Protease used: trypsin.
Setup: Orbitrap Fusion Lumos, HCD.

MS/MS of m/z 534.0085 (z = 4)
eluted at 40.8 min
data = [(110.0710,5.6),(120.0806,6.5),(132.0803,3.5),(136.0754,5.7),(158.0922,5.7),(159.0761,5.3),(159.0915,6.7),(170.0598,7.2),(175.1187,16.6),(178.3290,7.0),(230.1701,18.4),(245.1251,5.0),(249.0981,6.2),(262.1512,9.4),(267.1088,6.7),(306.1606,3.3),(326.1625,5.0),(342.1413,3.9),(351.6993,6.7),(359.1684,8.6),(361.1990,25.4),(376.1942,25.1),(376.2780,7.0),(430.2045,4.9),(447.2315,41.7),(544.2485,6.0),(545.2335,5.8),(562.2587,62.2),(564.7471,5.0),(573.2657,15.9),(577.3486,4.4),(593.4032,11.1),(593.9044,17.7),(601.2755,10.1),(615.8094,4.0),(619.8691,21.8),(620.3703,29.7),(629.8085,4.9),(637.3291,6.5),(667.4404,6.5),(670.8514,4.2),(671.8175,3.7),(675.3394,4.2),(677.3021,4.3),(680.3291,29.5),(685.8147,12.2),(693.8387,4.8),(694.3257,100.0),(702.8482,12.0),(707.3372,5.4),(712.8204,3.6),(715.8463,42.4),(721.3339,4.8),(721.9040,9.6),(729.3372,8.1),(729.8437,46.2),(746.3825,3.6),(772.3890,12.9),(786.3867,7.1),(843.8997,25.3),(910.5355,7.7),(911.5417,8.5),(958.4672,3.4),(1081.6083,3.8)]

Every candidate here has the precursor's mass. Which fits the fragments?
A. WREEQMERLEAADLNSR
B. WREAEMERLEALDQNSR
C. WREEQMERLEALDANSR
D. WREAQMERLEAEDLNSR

Choice C, WREEQMERLEALDANSR.

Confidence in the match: 99%
Labelled peaks: 175.1187 is y1; 262.1512 is y2; 376.1942 is y3; 447.2315 is y4; 562.2587 is y5; 675.3394 is y6; 746.3825 is y7; 637.3291 is y11²⁺; 702.8482 is y12²⁺; 601.2755 is b4; 729.3372 is b5; 573.2657 is b8²⁺; 629.8085 is b9²⁺; 694.3257 is b10²⁺; 729.8437 is b11²⁺; 786.3867 is b12²⁺; 843.8997 is b13²⁺; 158.0922 is y1-NH3; 245.1251 is y2-NH3; 359.1684 is y3-NH3; 430.2045 is y4-NH3; 544.2485 is y5-H2O; 545.2335 is y5-NH3; 693.8387 is y12-H2O²⁺; 326.1625 is b2-NH3; 564.7471 is b8-NH3²⁺; 685.8147 is b10-NH3²⁺; 721.3339 is b11-NH3²⁺; 159.0915 is immonium W